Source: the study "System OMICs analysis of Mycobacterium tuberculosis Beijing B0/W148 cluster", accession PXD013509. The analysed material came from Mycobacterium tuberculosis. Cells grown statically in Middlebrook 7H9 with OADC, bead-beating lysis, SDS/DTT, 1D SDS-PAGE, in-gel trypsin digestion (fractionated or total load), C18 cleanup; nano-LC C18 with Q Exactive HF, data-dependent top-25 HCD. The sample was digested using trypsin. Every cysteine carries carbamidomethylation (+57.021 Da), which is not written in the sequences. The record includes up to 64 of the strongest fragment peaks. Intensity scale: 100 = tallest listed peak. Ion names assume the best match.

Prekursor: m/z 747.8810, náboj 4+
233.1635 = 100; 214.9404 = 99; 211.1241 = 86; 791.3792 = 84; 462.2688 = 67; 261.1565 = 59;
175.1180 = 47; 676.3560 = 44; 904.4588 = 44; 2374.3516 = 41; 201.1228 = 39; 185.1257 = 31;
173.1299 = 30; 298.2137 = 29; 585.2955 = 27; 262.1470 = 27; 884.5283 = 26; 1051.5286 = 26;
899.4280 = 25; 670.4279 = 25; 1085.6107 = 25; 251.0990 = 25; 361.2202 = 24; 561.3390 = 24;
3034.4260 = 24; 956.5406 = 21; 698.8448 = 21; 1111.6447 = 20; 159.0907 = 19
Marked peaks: 175.1180 (y1 +R) | 262.1470 (y2 +S) | 361.2202 (y3 +V) | 462.2688 (y4 +T) | 561.3390 (y5 +V) | 676.3560 (y6 +D) | 791.3792 (y7 +D) | 904.4588 (y8 +L) | 1051.5286 (y9 +F) | 261.1565 (b2 +FL) | 233.1635 (a2) | 185.1257 (int(AI)) | 201.1228 (int(VT))
Top hit: FLLDQAITSAGRHPDSDIFLDDVTVSR
Probability: 0.90
Could also be: none
PTMs: none | Precursor error: -1.3 ppm | Explained intensity: 53% | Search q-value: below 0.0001 | Protein: Glycogen accumulation regulator GarA (garA, P9WJA9) | Residues: 70-96 | Neutral mass: 2987.495 Da